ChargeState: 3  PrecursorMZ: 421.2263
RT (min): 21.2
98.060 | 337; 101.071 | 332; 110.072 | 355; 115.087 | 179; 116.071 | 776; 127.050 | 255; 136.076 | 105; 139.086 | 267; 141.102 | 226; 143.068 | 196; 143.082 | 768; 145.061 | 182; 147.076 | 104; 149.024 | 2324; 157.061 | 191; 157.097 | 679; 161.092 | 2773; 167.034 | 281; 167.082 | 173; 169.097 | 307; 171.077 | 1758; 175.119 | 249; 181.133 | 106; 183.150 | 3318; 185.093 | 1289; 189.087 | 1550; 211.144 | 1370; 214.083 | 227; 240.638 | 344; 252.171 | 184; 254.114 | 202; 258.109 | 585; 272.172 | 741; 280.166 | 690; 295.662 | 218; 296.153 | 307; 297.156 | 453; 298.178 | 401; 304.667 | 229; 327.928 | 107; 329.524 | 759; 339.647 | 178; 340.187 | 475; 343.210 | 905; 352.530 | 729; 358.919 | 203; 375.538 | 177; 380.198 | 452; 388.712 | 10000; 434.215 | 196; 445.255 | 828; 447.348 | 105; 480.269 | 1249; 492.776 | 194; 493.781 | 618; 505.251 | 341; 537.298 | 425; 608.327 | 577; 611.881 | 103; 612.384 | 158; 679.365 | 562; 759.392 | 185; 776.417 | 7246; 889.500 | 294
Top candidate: TSSPIPAQHAPR (99%)
Modified residues: none
Matched intensity: 83%
Annotated peaks: 175.119 -> y1 | 272.172 -> y2 | 343.210 -> y3 | 480.269 -> y4 | 240.638 -> y4^2 | 608.327 -> y5 | 304.667 -> y5^2 | 679.365 -> y6 | 340.187 -> y6^2 | 776.417 -> y7 | 388.712 -> y7^2 | 889.500 -> y8 | 445.255 -> y8^2 | 493.781 -> y9^2 | 329.524 -> y9^3 | 537.298 -> y10^2 | 189.087 -> b2 | 296.153 -> y5-17^2 | 759.392 -> y7-17 | 380.198 -> y7-17^2 | 171.077 -> b2-18 | 258.109 -> b3-18 | 161.092 -> a2 | 141.102 -> internal-PA-28 | 157.097 -> internal-SP-28 | 167.082 -> internal-SP-18 | 169.097 -> internal-PA | 183.150 -> internal-PI-28 | 185.093 -> internal-SP | 211.144 -> internal-PI | 280.166 -> internal-SPI-18 | 297.156 -> internal-PAQ | 298.178 -> internal-SPI | 434.215 -> internal-PAQH | 505.251 -> internal-PAQHA | 101.071 -> immonium Q | 110.072 -> immonium H

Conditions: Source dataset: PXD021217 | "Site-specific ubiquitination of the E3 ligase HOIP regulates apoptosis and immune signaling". Organism: Homo sapiens. Sample details: strain: HEK293T; material: cells; extract: GST-linear TUBE pulldown, in-gel tryptic digest. Protease used: trypsin. MS/MS on Q Exactive, fragmentation by HCD.